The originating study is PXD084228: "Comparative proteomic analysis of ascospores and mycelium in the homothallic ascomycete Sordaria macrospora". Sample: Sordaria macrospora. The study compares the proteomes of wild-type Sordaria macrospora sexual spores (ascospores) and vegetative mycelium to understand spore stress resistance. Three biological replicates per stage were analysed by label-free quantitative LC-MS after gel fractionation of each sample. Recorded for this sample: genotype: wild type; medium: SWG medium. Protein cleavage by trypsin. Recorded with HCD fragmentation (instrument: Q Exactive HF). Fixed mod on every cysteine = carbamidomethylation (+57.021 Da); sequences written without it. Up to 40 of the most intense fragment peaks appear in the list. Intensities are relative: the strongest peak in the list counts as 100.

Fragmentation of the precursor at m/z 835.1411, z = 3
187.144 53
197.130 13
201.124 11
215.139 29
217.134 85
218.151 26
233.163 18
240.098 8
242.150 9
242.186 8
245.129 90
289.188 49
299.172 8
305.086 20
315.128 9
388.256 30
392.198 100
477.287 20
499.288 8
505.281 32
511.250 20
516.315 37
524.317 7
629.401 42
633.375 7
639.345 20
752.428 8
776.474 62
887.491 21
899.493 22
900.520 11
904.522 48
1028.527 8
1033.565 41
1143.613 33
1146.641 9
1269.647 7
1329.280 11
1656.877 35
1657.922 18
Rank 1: ITPFFIKPVAGADLEQFIQVAAK
Certainty: firm
Molecular formula: C120H187N27O31
Error: +5.1 ppm
Explained intensity: 84%
Bonds covered: 11 of 22
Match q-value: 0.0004
Organism: Sordaria macrospora
Stretches of unproven order: I1-T2, P3-K7, P8-D13, A22-K23
Peak identities:
187.144  a2
197.130  b2-18
201.124  y2-17
215.139  b2
217.134  int PF-28
218.151  y2
242.150  int IQ
242.186  int IK
245.129  int PF
289.188  y3
299.172  int QVA
315.128  int AGAD
388.256  y4
392.198  int PFF
499.288  y5-17
505.281  int PFFI
511.250  int PVAGAD
516.315  y5
629.401  y6
633.375  int PFFIK
776.474  y7
887.491  y8-17
904.522  y8
1033.565  y9
1143.613  b21^2
1146.641  y10
1656.877  y16